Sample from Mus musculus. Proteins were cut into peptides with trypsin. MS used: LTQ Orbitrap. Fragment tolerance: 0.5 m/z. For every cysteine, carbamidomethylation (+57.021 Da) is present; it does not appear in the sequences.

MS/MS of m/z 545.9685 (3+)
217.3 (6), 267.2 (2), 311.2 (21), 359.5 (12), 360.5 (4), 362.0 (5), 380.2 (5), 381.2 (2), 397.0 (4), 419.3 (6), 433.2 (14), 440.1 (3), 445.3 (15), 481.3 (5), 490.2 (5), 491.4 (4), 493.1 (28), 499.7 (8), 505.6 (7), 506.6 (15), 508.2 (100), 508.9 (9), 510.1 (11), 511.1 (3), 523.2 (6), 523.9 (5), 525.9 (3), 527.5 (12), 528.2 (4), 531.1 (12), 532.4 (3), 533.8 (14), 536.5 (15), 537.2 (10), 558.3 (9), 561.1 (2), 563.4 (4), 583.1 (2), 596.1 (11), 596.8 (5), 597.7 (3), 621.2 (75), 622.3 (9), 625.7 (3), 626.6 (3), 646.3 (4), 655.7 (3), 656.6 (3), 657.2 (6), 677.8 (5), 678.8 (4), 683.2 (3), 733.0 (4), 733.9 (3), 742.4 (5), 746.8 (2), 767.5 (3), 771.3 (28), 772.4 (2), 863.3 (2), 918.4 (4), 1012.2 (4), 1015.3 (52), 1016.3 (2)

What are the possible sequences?
HELLQPFNVLYEK(+6.02)
Estimated probability: 0.99
Other possibilities: nothing close

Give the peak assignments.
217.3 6 unknown
267.2 2 unknown
311.2 21 b5²⁺
359.5 12 b6²⁺
360.5 4 unknown
362.0 5 b3-H2O
380.2 5 b3
381.2 2 unknown
397.0 4 unknown
419.3 6 unknown
433.2 14 b7²⁺
440.1 3 unknown
445.3 15 y3
481.3 5 unknown
490.2 5 b8²⁺
491.4 4 unknown
493.1 28 b4
499.7 8 y8-NH3²⁺ or y8-H2O²⁺
505.6 7 unknown
506.6 15 unknown
508.2 100 y8²⁺
508.9 9 unknown
510.1 11 unknown
511.1 3 unknown
523.2 6 unknown
523.9 5 unknown
525.9 3 unknown
527.5 12 unknown
528.2 4 unknown
531.1 12 unknown
532.4 3 unknown
533.8 14 unknown
536.5 15 unknown
537.2 10 unknown
558.3 9 y4
561.1 2 unknown
563.4 4 unknown
583.1 2 unknown
596.1 11 b10²⁺
596.8 5 unknown
597.7 3 unknown
621.2 75 b5
622.3 9 b5+i
625.7 3 unknown
626.6 3 unknown
646.3 4 unknown
655.7 3 unknown
656.6 3 unknown
657.2 6 y5
677.8 5 b11²⁺
678.8 4 unknown
683.2 3 unknown
733.0 4 unknown
733.9 3 unknown
742.4 5 b12²⁺
746.8 2 unknown
767.5 3 unknown
771.3 28 y6
772.4 2 y6+i
863.3 2 unknown
918.4 4 y7
1012.2 4 unknown
1015.3 52 y8
1016.3 2 y8+i

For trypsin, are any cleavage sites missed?
The peptide contains none.

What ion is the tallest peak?
That peak, m/z 508.2, is y8²⁺: the last 8 residues (PFNVLYEK), charge 2+.